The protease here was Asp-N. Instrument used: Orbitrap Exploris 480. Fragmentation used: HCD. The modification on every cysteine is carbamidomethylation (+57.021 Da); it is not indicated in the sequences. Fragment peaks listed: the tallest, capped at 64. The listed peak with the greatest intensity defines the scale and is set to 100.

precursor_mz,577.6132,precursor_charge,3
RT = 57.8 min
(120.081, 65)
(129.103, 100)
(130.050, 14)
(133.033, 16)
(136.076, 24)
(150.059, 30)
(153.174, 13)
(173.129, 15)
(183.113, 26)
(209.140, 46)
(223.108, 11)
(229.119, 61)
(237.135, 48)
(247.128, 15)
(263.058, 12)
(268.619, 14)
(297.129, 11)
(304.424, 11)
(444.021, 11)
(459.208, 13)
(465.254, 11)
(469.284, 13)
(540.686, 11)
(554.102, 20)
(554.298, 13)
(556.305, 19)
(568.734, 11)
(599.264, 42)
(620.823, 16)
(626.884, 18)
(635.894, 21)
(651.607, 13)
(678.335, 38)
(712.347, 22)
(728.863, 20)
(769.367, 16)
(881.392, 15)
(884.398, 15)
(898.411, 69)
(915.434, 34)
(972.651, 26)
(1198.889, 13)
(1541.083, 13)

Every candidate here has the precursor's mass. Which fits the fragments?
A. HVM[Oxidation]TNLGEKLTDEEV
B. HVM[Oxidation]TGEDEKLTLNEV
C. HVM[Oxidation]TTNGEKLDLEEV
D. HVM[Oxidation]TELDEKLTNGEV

A fits best.

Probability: 0.99
Identified fragments: 247.128 y2+ | 237.135 b2+ | 599.264 b5+ | 712.347 b6+ | 769.367 b7+ | 898.411 b8+ | 620.823 b11++ | 678.335 b12++ | 229.119 y2-H2O+ | 881.392 b8-NH3+ | 209.140 a2+ | 459.208 int LTDE